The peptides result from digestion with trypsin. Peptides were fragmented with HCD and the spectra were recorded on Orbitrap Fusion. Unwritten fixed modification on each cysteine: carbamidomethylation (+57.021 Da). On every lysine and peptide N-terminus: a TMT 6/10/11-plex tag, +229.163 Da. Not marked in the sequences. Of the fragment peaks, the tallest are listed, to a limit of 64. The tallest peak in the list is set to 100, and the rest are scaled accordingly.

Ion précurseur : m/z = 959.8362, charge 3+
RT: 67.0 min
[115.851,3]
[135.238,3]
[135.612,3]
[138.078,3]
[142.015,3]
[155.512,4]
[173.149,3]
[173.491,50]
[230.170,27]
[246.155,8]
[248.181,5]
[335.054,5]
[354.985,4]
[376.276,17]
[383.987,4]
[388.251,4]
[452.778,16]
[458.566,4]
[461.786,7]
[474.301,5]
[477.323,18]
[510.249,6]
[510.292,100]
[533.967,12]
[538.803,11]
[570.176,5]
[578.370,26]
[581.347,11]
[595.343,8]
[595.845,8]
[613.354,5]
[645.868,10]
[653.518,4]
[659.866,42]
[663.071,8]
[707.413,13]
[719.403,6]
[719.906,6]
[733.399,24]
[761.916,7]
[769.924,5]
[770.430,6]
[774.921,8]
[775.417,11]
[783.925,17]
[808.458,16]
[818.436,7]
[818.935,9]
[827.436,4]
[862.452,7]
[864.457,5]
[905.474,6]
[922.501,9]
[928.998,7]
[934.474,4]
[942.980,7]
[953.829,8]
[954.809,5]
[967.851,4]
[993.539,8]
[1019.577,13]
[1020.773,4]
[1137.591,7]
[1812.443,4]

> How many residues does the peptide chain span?
Peptide length = 21 residues.

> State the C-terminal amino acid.
It is lysine (K).

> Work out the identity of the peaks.
510.29 -> b(5) 2+, 659.87 -> b(8) 2+, 230.17 -> cleaved tag, 578.37 -> y(3), 733.40 -> b(9) 2+, 477.32 -> y(2), 783.93 -> b(10) 2+, 376.28 -> y(1), 808.46 -> y(5), 452.78 -> b(4) 2+, 1019.58 -> b(5), 707.41 -> y(4), 775.42 -> b(10)-NH3 2+, 538.80 -> b(6) 2+, 922.50 -> y(6), 818.94 -> b(11)-NH3 2+, 595.85 -> b(7) 2+ 13C, 595.34 -> b(7) 2+, 993.54 -> y(7), 953.83 -> precursor-H2O 3+, 774.92 -> b(10)-H2O 2+, 942.98 -> b(14) 2+, 1137.59 -> y(9), 818.44 -> b(11)-H2O 2+, 905.47 -> y(6)-NH3, 934.47 -> b(14)-NH3 2+, 827.44 -> b(11) 2+

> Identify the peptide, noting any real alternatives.
TKSEN(+0.98)GLEFTSSGSANTETTK, probability 99%

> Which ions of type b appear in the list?
b4, b5, b6, b7, b8, b9, b10, b11 and b14.